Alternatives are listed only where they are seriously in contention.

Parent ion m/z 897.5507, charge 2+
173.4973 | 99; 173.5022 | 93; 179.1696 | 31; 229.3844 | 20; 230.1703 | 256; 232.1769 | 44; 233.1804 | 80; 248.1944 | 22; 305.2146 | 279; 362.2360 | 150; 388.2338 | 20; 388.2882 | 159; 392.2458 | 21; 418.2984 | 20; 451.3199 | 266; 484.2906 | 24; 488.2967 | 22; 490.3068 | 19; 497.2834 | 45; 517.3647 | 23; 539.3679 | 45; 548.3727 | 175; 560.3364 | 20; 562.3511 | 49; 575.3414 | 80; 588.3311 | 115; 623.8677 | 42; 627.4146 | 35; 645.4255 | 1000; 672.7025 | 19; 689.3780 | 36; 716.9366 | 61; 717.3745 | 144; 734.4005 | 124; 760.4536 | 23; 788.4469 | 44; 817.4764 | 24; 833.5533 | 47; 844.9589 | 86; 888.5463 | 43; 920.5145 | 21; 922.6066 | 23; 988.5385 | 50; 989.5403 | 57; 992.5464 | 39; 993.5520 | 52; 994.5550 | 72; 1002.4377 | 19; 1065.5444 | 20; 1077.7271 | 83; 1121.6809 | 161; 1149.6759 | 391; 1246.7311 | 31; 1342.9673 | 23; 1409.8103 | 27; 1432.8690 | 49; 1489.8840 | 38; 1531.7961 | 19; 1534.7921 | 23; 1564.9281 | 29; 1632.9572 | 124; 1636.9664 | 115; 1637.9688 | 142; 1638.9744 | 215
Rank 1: [+304.2071]-GPEEK[+304.2071]PPK[+304.2071]
Est. probability: 99%
Error: -0.0 ppm; Cleavages seen: 6 of 7; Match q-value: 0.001; Source protein: PC4 and SFRS1-interacting protein (Psip1, Q812D1); Observed mass: 1793.087 Da; Order taken from the database: P2-E3
Ion assignments: 451.3199: y1+; 548.3727: y2+; 645.4255: y3+; 1077.7271: y4+; 539.3679: y4++; 1432.8690: y7+; 716.9366: y7++; 362.2360: b1+; 588.3311: b3+; 717.3745: b4+; 1149.6759: b5+; 575.3414: b5++; 1246.7311: b6+; 623.8677: b6++; 627.4146: y3-H2O+; 560.3364: a3+; 689.3780: a4+; 1121.6809: a5+; 888.5463: parent-H2O++; 562.3511: internal EK[+304.2071]; 788.4469: internal PEEK[+304.2071]; 305.2146: tag ion

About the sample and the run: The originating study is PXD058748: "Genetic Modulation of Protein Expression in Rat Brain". The sample was obtained from Rattus norvegicus. Experimental condition: material: whole brain. Digestion of the proteins employed trypsin. Instrument: Orbitrap Fusion, HCD.